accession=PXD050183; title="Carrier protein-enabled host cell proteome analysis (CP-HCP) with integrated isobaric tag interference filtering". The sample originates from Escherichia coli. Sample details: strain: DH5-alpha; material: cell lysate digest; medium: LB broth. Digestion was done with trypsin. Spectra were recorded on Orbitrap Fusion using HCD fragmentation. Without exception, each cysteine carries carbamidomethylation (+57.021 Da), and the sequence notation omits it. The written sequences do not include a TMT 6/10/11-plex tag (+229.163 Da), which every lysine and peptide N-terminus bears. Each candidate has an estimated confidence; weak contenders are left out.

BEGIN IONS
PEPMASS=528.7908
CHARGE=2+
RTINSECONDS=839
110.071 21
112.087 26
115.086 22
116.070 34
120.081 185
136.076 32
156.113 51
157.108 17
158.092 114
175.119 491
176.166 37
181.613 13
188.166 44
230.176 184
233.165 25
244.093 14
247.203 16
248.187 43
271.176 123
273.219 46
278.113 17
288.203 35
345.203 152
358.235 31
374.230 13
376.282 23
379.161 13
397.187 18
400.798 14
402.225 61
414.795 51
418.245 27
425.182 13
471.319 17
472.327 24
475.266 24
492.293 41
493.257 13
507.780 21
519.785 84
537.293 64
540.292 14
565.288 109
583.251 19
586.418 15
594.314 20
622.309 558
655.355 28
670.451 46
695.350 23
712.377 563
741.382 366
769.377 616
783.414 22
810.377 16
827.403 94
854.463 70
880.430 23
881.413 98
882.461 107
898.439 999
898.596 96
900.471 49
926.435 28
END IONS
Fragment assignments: 175.119: y1 +R | 288.203: y2 +L | 492.293: y4 +GF | 655.355: y5 +Y | 712.377: y6 +G | 345.203: b1 +D | 402.225: b2 +G | 565.288: b3 +Y | 622.309: b4 +G | 769.377: b5 +F | 882.461: b6 +L | 157.108: y1-H2O | 158.092: y1-NH3 | 271.176: y2-NH3 | 418.245: y3-NH3 | 475.266: y4-NH3 | 695.350: y6-NH3 | 374.230: a2 | 537.293: a3 | 594.314: a4 | 741.382: a5 | 854.463: a6 | 519.785: precursor-H2O^2 | 278.113: GYG internal | 425.182: GYGF internal | 112.087: Imm-R-NH3 | 120.081: Imm-F | 136.076: Imm-Y
Possible peptides:
1) DGYGFLR: confident
Mods: only the fixed ones
Formula: C46[13C]4H74N11[15N]O13
Mass error: +6.4 ppm
Share of listed intensity explained: 63%
Cleavages seen: 6 of 6
Source protein: Ribonuclease R (rnr, P21499)
Stretches of unproven order: none